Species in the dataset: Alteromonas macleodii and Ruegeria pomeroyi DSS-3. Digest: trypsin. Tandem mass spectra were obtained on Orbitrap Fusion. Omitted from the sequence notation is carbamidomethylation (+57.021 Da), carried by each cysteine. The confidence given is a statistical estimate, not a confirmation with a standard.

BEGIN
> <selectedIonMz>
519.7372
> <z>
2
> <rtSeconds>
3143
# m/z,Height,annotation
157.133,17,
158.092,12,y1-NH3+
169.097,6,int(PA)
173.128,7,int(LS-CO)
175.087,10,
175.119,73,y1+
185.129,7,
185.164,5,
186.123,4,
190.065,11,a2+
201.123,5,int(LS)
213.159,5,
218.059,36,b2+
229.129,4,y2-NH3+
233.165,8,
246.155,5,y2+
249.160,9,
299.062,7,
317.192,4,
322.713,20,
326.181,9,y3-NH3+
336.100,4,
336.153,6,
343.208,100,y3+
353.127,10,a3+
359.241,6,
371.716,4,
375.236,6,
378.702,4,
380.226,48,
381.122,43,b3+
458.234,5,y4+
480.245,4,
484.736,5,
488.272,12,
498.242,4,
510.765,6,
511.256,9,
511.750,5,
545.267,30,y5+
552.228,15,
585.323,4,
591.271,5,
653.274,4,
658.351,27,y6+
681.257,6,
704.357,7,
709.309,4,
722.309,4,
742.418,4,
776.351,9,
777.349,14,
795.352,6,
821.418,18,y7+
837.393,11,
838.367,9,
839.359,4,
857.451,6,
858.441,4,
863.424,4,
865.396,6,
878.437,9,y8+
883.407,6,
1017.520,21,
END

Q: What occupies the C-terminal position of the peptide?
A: R, arginine.

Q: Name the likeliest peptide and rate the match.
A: CGYLSDPAR, probability 99%

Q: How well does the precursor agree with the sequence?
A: theoretical_mz=519.7373; error=-0.2 ppm.